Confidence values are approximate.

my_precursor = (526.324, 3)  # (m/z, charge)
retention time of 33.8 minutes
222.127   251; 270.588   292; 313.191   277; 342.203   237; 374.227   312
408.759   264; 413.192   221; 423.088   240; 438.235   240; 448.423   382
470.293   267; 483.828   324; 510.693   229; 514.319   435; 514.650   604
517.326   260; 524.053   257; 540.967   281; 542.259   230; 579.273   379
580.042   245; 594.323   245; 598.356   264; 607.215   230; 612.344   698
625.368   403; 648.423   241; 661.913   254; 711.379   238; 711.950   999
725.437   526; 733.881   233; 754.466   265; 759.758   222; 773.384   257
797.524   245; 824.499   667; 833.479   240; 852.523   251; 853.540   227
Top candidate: RLNDLLVKVLEKH (very likely)
Formula: C71H125N21O19
Share of listed intensity explained: 26%
Bonds covered: 4 of 12
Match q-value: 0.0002
Protein match: Heat shock protein 75 kDa, mitochondrial (Trap1, Q9CQN1)
Observed mass: 1575.950 Da
Ions assigned: 612.344: b5, 824.499: b7, 725.437: b6, 625.368: y5, 313.191: y5++, 517.326: b9-H2O++, 852.523: y7, 342.203: internal DLL

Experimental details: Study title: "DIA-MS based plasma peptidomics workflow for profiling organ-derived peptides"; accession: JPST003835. In terms of species, the sample is from Mus musculus. Recorded for this sample: material: liver; extract: endogenous peptide extract. Which protease was used? None; the peptides were measured undigested. MS instrument: timsTOF HT.